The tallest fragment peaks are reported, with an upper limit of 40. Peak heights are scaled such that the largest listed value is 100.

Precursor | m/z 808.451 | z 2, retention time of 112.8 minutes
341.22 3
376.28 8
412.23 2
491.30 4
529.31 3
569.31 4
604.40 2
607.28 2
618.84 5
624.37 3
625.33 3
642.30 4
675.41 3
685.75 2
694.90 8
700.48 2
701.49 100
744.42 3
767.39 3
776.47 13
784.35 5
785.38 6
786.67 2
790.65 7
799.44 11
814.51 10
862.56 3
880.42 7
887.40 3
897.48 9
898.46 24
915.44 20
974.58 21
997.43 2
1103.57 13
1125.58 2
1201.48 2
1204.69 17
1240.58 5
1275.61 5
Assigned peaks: 376.28: y1; 491.30: y2; 604.40: y3; 701.49: y4; 814.51: y5; 974.58: y6; 1103.57: y7; 1204.69: y8; 1275.61: y9; 694.90: y10 2+; 341.22: b3; 412.23: b4; 642.30: b6; 915.44: b8; 1125.58: b10; 1240.58: b11; 624.37: b6-H2O; 784.35: b7-H2O; 785.38: b7-NH3; 897.48: b8-H2O; 898.46: b8-NH3; 887.40: a8; 799.44: prec-H2O 2+
Suggested sequence: LNLATEC[Carbamidomethyl]LPLDK[TMT6plex]
Assignment confidence: secure, 99%
Modified residues: carbamidomethylation on C7 and a TMT 6/10/11-plex tag on K12 | Molecular formula: C68[13C]4H123N16[15N]O22S | Theoretical neutral mass: 1614.8854 Da | Backbone bonds with an ion: 10 of 11 | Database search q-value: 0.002 | Taxon: Homo sapiens

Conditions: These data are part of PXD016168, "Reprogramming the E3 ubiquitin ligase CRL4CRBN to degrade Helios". The sample was taken from Homo sapiens. Sample details: run type: fraction series; strain: Jurkat; material: cells; health: T-cell acute lymphoblastic leukemia cell line; time: 4 hours; tmt channels: vehicle (DMSO) x3, ALV1 1 µM, ALV2 1 µM; fraction: 4. Enzyme used for proteolysis: trypsin. Instrument: Orbitrap Fusion Lumos; fragmentation: CID. Fragment masses are of low resolution, good to about 0.5 m/z.